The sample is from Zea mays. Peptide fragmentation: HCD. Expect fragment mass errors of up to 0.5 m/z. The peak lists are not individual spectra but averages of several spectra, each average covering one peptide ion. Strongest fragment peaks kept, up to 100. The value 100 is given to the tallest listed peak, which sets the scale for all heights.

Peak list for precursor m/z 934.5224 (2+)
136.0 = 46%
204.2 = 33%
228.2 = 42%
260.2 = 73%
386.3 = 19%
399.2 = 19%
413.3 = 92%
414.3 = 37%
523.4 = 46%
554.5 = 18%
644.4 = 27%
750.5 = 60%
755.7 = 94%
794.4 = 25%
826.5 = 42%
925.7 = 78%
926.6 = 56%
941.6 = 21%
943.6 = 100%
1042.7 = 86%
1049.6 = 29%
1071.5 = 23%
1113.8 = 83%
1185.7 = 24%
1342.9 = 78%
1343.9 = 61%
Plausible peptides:
1) IPDSLTQAVEEVNIVIK 0.90
Calculated monoisotopic mass: 1867.0302 Da
Fragment assignments: 260.2: y2 | 413.3: b4 | 755.7: b7 | 826.5: b8 | 925.7: prec-H2O(2+) | 943.6: y8 | 1042.7: y9 | 1113.8: y10 | 1342.9: y12 | 1343.9: y12 iso1